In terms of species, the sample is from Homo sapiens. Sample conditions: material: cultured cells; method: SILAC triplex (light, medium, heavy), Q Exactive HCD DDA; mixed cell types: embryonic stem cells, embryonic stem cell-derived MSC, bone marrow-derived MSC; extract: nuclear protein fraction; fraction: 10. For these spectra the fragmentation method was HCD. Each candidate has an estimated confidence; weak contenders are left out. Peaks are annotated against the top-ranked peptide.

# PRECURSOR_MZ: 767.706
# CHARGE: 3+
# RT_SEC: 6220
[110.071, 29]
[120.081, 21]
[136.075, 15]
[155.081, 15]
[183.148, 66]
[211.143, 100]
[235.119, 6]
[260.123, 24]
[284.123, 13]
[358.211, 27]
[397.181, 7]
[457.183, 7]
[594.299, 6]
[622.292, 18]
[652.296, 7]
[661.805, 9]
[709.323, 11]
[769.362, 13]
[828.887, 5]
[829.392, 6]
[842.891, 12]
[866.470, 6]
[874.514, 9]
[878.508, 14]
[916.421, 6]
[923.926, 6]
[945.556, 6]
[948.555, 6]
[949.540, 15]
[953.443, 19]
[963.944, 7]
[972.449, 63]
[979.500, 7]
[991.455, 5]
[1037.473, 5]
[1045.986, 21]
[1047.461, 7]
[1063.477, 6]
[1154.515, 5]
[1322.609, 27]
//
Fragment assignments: y3 (260.123) | y4 (397.181) | y7 (652.296) | y8 (709.323) | y10 (953.443) | y12 (1154.515) | y14 (1322.609) | y14²⁺ (661.805) | y20²⁺ (923.926) | y21²⁺ (972.449) | y22²⁺ (1045.986) | b2 (211.143) | b3 (358.211) | b10 (979.500) | y21-NH3²⁺ (963.944) | y22-NH3²⁺ (1037.473) | a2 (183.148) | internal-GP (155.081) | internal-HP (235.119) | imm(H) (110.071) | imm(F) (120.081)
Proposed peptides:
  PLFPSTGAAHPASNPFGPSAHPGS	fairly high
Modifications: none
Molecular formula: C104H149N29O31
Monoisotopic mass: 2300.0974 Da
Bond coverage: 10 of 23
Protein: Fibrosin-1-like protein (FBRSL1, Q9HCM7)
Position in protein: 649-672
Observed mass: 2300.096 Da